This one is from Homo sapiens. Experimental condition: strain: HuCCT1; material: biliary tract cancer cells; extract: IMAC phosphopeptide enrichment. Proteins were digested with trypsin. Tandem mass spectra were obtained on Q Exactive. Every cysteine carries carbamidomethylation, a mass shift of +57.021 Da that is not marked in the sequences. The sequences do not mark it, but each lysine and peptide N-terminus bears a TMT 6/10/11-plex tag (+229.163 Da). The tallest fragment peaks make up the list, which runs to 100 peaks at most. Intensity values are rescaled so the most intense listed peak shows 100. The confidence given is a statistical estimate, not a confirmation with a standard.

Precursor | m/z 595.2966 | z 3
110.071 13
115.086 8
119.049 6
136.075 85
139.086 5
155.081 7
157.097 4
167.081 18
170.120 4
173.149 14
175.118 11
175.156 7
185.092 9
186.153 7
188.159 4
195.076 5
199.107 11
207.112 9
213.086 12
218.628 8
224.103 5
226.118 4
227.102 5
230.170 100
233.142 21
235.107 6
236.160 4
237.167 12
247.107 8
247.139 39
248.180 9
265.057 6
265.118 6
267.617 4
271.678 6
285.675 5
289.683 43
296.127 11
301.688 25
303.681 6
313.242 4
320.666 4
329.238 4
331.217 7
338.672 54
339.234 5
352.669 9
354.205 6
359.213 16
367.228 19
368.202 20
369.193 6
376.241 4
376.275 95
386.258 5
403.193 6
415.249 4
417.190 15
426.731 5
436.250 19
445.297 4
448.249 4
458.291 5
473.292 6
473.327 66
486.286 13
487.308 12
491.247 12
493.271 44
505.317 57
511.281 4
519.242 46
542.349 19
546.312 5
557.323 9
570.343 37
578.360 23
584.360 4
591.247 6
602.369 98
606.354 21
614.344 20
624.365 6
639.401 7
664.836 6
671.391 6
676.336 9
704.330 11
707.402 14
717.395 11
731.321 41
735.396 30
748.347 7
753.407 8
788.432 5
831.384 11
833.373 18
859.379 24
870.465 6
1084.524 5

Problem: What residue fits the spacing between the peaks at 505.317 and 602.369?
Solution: Gap of 97.052 observed, consistent with residue mass 97.053 for proline (P).

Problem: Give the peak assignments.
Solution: y1 +K 376.275, y2 +E 505.317, y3 +P 602.369, y3(2+) 301.688, y4 +D 717.395, y5 +A 788.432, b1 +H 367.228, b2(2+) +S[Phospho] 267.617, b3 +G 591.247, b3(2+) 296.127, b4 +L 704.330, b4(2+) 352.669, b5 +E 833.373, b5(2+) 417.190, y2-H2O 487.308, y3-H2O 584.360, b2-H3PO4 436.250, b2-H3PO4(2+) 218.628, b3-H3PO4 493.271, b3-H3PO4(2+) 247.139, b4-H3PO4 606.354, b4-H3PO4(2+) 303.681, b5-H3PO4 735.396, b5-H3PO4(2+) 368.202, b8-H3PO4 1084.524, a1 339.234, a4 676.336, int. DP-CO 185.092, int. PE-CO 199.107, int. YA-CO 207.112, int. DP 213.086, int. PE 227.102, int. YA 235.107, H immonium 110.071, Y immonium 136.075, tag ion 230.170

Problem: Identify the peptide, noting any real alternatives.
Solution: HS[Phospho]GLEYADPEK
Posterior probability: 99%

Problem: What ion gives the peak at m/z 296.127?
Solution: The peak at m/z 296.127 belongs to b3(2+), i.e. the first 3 residues (HSG), charge 2+.

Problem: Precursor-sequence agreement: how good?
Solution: Since the calculated m/z is 595.2938, the error works out to +4.7 ppm.